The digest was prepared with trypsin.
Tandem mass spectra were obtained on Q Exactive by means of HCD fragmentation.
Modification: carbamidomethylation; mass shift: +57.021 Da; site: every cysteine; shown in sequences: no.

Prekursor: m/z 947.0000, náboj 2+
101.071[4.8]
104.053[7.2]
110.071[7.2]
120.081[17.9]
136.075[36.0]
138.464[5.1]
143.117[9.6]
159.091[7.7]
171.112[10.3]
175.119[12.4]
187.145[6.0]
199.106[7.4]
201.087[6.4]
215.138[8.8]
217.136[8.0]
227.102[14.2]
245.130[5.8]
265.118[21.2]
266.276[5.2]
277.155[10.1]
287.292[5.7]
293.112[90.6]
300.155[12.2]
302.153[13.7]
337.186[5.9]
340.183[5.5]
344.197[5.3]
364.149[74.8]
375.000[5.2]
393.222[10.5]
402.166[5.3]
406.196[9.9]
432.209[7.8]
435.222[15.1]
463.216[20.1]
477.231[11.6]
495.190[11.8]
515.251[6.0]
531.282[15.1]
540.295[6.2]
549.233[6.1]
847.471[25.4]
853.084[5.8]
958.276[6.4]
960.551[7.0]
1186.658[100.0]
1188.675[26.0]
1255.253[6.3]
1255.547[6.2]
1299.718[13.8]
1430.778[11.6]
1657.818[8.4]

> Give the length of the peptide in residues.
A total of 17 residues.

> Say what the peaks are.
y1 +R: 175.12
y3 +AF: 393.22
y8: 847.47
y9 +I: 960.55
y11 +PE: 1186.66
y12 +L: 1299.72
y13 +M: 1430.78
b2 +YE: 293.11
b3 +A: 364.15
b4 +V: 463.22
a2: 265.12
a4: 435.22
int AV-CO: 143.12
int AV: 171.11
int PE-CO: 199.11
int EA: 201.09
int ML-CO: 217.14
int PE: 227.10
int ML: 245.13
int EAV: 300.16
int AVM: 302.15
int LPE: 340.18
int VML: 344.20
M immonium: 104.05
F immonium: 120.08
Y immonium: 136.08

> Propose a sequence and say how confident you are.
YEAVMLPEIGGNLIAFR (near certain, 99%)

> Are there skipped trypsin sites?
The peptide contains none.

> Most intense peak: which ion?
Assignment for m/z 1186.658: y11, i.e. the last 11 residues (PEIGGNLIAFR), charge 1+.

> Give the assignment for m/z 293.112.
The ion at m/z 293.112 is b2, corresponding to the first 2 residues (YE), charge 1+.

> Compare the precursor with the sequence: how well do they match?
Error -0.6 ppm vs. calculated m/z 947.0006.